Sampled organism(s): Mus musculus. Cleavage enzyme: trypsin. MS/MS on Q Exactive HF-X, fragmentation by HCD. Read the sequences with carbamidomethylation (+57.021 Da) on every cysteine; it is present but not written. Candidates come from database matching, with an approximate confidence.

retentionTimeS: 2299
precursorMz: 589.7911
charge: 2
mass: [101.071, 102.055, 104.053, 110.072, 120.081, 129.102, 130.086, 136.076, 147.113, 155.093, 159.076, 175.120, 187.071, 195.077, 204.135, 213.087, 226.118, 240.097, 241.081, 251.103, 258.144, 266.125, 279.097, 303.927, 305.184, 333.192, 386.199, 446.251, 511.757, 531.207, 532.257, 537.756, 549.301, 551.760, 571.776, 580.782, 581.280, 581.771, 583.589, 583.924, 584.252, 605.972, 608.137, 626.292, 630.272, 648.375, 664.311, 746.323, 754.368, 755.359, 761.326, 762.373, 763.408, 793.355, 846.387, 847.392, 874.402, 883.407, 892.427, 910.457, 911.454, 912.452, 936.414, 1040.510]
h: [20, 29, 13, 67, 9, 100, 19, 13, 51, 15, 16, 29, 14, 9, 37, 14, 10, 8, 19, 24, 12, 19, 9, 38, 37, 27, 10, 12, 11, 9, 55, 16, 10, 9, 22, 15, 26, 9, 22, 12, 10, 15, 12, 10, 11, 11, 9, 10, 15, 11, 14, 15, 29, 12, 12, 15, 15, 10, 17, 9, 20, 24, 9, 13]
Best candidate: DGDKDVMITGK 0.99
Error: +2.3 ppm
Matched intensity: 33%
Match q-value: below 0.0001
Order taken from the database: D1-D3
Assignments:
mz,ion
104.053,M immonium
129.102,y1-H2O
130.086,y1-NH3
147.113,y1
204.135,y2
305.184,y3
446.251,y8 2+
531.207,b5
549.301,y5
580.782,precursor-H2O 2+
581.280,precursor-NH3 2+
630.272,b6
648.375,y6
761.326,b7
763.408,y7
874.402,b8